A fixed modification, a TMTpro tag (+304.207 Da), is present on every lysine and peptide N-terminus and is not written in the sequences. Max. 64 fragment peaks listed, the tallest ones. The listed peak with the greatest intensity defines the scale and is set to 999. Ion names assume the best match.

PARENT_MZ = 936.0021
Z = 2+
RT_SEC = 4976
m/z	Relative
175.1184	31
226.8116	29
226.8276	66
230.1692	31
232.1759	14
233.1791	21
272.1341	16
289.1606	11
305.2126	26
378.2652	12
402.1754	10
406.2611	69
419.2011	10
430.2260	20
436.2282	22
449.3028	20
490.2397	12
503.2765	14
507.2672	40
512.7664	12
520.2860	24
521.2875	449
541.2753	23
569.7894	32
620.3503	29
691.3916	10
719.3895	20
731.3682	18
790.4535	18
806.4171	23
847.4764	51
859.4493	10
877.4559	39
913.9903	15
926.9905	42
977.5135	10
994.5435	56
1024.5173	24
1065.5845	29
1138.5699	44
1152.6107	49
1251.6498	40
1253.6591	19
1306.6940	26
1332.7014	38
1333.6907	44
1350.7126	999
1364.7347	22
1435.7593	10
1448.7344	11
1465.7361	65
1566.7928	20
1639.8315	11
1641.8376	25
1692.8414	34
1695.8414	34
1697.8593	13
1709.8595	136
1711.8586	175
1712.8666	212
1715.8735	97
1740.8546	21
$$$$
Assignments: 175.1184: y(1) +R, 289.1606: y(2) +N, 436.2282: y(3) +F, 507.2672: y(4) +A, 620.3503: y(5) +I, 790.4535: y(7) +GI, 847.4764: y(8) +G, 994.5435: y(9) +F, 1065.5845: y(10) +A, 1152.6107: y(11) +S, 1253.6591: y(12) +T, 1350.7126: y(13) +P, 1465.7361: y(14) +D, 406.2611: b(1) +T, 521.2875: b(2) +D, 719.3895: b(4) +PT, 806.4171: b(5) +S, 877.4559: b(6) +A, 1024.5173: b(7) +F, 1138.5699: b(9) +GG, 1251.6498: b(10) +I, 1364.7347: b(11) +I, 1435.7593: b(12) +A, 272.1341: y(2)-NH3, 419.2011: y(3)-NH3, 490.2397: y(4)-NH3, 977.5135: y(9)-NH3, 1332.7014: y(13)-H2O, 1333.6907: y(13)-NH3, 503.2765: b(2)-H2O, 859.4493: b(6)-H2O, 378.2652: a(1), 691.3916: a(4), 926.9905: precursor-H2O++, 305.2126: intact tag
Suggested sequence: TDPTSAFGGIIAFNR
Conf.: secure
PTMs: only the fixed ones
Formula: C78[13C]7H132N20[15N]2O25
Explained intensity: 68%
Bond coverage: 14 of 14
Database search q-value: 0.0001
Neutral mass: 1869.990 Da

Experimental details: The digestion used trypsin. Which instrument? Orbitrap Fusion Lumos.